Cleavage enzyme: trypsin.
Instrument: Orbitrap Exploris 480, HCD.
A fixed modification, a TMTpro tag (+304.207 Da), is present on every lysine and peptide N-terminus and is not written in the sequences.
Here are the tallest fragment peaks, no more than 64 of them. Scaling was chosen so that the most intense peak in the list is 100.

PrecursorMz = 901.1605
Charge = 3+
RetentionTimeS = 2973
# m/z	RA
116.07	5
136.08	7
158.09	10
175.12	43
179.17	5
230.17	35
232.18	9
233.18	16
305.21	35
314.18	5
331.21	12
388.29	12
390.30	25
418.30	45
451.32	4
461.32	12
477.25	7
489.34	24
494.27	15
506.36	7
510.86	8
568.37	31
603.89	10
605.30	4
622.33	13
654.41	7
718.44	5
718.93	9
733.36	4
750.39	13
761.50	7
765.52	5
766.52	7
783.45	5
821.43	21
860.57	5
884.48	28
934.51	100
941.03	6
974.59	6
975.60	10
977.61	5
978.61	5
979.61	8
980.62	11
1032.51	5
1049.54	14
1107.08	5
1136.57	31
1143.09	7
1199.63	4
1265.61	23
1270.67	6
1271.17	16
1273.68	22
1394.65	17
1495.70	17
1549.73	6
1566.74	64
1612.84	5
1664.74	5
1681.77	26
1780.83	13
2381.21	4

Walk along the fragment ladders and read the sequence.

The precursor ion (m/z 901.1605, charge 3+) has a neutral mass of 2700.460 Da.

y ladder, read from the C-terminal end, beginning with water plus a proton (19.018):
y1 175.12: +156.10 = R
y 331.21: +156.09 = possibly R, or G + V (order not shown)
y 494.27: +163.06 = Y
y 622.33: +128.06 = Q
y 750.39: +128.06 = Q
y 821.43: +71.04 = A
y 934.51: +113.08 = L/I
y 1049.54: +115.03 = D
y 1136.57: +87.03 = S
y 1265.61: +129.04 = E
y 1394.65: +129.04 = E
y 1495.70: +101.05 = T
y 1566.74: +71.04 = A
y 1681.77: +115.03 = D
y 1780.83: +99.06 = V
Last y -> MH+ (whole peptide): 920.64 = residues not identified by this step

Starting from a proton (1.007), the b series reads from the N-terminus:
b1 418.30: +417.29 = L/I with the terminal +304.21
b2 489.34: +71.04 = A

The complement of y 1780.83 lies 432.30 from b 489.34: K(+304.21)

These steps get as far as LAKVDATEESDLAQQY[156.09 Da]R, leaving the gaps open. Mass does not tell L from I, so L stands for either.

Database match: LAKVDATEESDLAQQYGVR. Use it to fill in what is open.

The gap of 156.09 is GV, calculated 156.090.
Its calculated mass is 2700.458 Da, and the precursor gives 2700.460.

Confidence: 0.99
Peak annotations:
136.08 → immonium Y
158.09 → y1-NH3
175.12 → y1
305.21 → cleaved tag
314.18 → y3-NH3
331.21 → y3
390.30 → a1
418.30 → b1
461.32 → b3++
477.25 → y4-NH3
489.34 → b2
494.27 → y4
510.86 → b4++
568.37 → b5++
603.89 → b6++
605.30 → y5-NH3
622.33 → y5
654.41 → b7++
718.44 → AKVD internal
718.93 → b8++
733.36 → y6-NH3
750.39 → y6
783.45 → b9++
821.43 → y7
884.48 → b11++
934.51 → y8
941.03 → b12++
1032.51 → y9-NH3
1049.54 → y9
1107.08 → y17++
1136.57 → y10
1265.61 → y11
1394.65 → y12
1495.70 → y13
1549.73 → y14-NH3
1566.74 → y14
1664.74 → y15-NH3
1681.77 → y15
1780.83 → y16